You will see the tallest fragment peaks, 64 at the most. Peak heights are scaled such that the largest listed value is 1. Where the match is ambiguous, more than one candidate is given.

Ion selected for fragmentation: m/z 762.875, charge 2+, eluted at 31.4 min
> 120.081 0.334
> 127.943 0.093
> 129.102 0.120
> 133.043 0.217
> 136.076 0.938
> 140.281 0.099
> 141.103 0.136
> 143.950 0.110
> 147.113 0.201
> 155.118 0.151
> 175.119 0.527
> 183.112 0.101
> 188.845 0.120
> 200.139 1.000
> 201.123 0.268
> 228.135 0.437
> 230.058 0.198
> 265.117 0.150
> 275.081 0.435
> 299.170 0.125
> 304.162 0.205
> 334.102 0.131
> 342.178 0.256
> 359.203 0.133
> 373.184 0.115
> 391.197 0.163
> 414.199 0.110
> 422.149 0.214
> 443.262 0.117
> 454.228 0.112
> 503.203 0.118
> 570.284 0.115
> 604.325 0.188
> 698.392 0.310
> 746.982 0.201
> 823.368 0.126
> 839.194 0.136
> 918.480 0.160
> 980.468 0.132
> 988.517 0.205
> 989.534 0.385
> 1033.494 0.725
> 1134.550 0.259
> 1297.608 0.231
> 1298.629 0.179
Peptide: NLYTPLNEFEER - 99%
Formula: C68H101N17O23
Calculated monoisotopic mass: 1523.7256 Da
Backbone bonds with an ion: 6 of 11
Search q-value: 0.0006
Protein's organism: Homo sapiens
Observed mass: 1523.735 Da
Specificity: one end was not made by the enzyme
Order not fixed by the main ion series: N1-L2, P5-L6, N7-E10
What each peak is:
> 120.081 0.334 (F immonium)
> 127.943 0.093 (n/a)
> 129.102 0.120 (n/a)
> 133.043 0.217 (n/a)
> 136.076 0.938 (Y immonium)
> 140.281 0.099 (n/a)
> 141.103 0.136 (n/a)
> 143.950 0.110 (n/a)
> 147.113 0.201 (n/a)
> 155.118 0.151 (n/a)
> 175.119 0.527 (y1)
> 183.112 0.101 (n/a)
> 188.845 0.120 (n/a)
> 200.139 1.000 (a2)
> 201.123 0.268 (n/a)
> 228.135 0.437 (b2)
> 230.058 0.198 (n/a)
> 265.117 0.150 (int(YT))
> 275.081 0.435 (n/a)
> 299.170 0.125 (n/a)
> 304.162 0.205 (y2)
> 334.102 0.131 (n/a)
> 342.178 0.256 (n/a)
> 359.203 0.133 (n/a)
> 373.184 0.115 (b3-H2O)
> 391.197 0.163 (b3)
> 414.199 0.110 (n/a)
> 422.149 0.214 (n/a)
> 443.262 0.117 (n/a)
> 454.228 0.112 (int(PLNE))
> 503.203 0.118 (n/a)
> 570.284 0.115 (n/a)
> 604.325 0.188 (n/a)
> 698.392 0.310 (n/a)
> 746.982 0.201 (n/a)
> 823.368 0.126 (y6)
> 839.194 0.136 (n/a)
> 918.480 0.160 (n/a)
> 980.468 0.132 (n/a)
> 988.517 0.205 (n/a)
> 989.534 0.385 (n/a)
> 1033.494 0.725 (y8)
> 1134.550 0.259 (y9)
> 1297.608 0.231 (y10)
> 1298.629 0.179 (n/a)

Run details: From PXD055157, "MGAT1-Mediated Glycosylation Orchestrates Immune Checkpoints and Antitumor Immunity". Source organism: Homo sapiens. Recorded for this sample: strain: MDA-MB-468; material: cell lysate; extract: anti-Flag immunopurification, on-bead digest. The proteins had been digested by trypsin. The spectra come from Q Exactive Plus, and fragmentation was by HCD.